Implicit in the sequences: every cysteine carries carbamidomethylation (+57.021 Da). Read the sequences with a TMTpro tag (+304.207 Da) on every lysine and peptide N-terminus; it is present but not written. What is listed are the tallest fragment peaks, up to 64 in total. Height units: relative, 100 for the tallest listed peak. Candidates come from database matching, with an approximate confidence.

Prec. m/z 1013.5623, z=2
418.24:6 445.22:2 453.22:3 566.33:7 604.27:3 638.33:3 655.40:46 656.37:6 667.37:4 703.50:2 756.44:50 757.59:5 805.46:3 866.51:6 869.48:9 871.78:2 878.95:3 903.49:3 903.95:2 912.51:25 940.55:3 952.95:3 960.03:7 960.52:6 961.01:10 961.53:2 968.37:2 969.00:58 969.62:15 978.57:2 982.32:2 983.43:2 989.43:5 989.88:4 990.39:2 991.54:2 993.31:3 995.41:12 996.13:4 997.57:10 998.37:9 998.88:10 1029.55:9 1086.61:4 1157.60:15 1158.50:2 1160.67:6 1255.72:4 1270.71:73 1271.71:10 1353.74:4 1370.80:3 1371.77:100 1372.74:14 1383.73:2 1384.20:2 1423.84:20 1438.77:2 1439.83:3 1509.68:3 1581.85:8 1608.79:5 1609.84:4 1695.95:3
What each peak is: 418.24 (b1); 445.22 (y4); 638.33 (y6-NH3); 655.40 (y6); 656.37 (y6 isotope); 703.50 (b4); 756.44 (y7); 757.59 (y7 isotope); 866.51 (b5); 869.48 (y8); 940.55 (y9); 997.57 (y10); 1029.55 (b6); 1086.61 (b7); 1157.60 (b8); 1158.50 (b8 isotope); 1160.67 (y11); 1270.71 (b9); 1271.71 (b9 isotope); 1353.74 (b10-H2O); 1371.77 (b10); 1372.74 (b10 isotope); 1438.77 (y13); 1509.68 (y14); 1581.85 (b12); 1608.79 (y15); 1609.84 (y15 isotope); 1695.95 (b13)
Interpretation: IVADYYGALTPINQLA, 99%
Formula: C88[13C]7H149N19[15N]2O27
Matched intensity: 62%
Cleavages seen: 12 of 15
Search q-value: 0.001
Organism: Streptomyces formicae
Cleavage: one end was not made by the enzyme

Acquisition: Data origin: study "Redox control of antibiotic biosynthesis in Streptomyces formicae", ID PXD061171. This sample is of Streptomyces formicae origin. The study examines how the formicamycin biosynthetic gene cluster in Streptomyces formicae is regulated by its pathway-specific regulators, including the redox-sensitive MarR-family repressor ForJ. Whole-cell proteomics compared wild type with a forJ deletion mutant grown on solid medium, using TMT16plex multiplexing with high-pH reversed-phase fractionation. Recorded for this sample: material: whole-cell biomass; medium: SFM agar; time: 5 days growth. Digestion was done with trypsin. Instrument used: Orbitrap Eclipse. Fragmentation used: CID. Fragment masses are of low resolution, good to about 0.5 m/z.